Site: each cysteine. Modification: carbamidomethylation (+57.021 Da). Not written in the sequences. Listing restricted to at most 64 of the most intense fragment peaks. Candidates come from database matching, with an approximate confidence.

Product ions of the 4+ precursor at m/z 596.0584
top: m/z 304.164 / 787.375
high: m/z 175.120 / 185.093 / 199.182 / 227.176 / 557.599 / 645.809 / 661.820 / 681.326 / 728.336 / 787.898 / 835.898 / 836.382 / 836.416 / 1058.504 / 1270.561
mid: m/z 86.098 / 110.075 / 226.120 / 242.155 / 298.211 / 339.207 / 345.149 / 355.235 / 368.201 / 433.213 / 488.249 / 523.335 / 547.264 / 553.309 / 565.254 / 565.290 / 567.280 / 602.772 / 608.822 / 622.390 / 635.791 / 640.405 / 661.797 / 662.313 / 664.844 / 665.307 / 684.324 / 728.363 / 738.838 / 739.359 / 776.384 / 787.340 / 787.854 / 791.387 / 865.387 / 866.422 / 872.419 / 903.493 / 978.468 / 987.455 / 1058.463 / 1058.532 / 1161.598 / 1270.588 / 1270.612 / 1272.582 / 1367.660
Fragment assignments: 175.120 [y1 +R]; 304.164 [y2 +E]; 645.809 [y10(2+)]; 681.326 [y11(2+) +A]; 738.838 [y12(2+) +D]; 787.375 [y13(2+) +P]; 835.898 [y14(2+) +P]; 557.599 [y14(3+)]; 662.313 [y18(3+)]; 227.176 [b2 +LL]; 298.211 [b3 +A]; 640.405 [b7]; 1272.582 [y10-18]; 622.390 [b7-18]; 199.182 [a2]; 355.235 [int(LAVA)]; 86.098 [L/I immonium]
Interpretation: LLAVAATAPPDAPNREEVFDER, probability 99%
Precursor mass error: +0.9 ppm; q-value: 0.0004; From protein: Vinculin (VCL, P18206); Protein positions: 608-629; Organism: Homo sapiens; Observed mass: 2380.204 Da; Residues the ladder does not order: A5-T7, P13-D20

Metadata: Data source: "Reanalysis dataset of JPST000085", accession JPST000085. Sample species: Homo sapiens. The sample: strain: 585A1 induced pluripotent stem cell line; material: cells. enzyme=trypsin. Measured on TripleTOF 5600.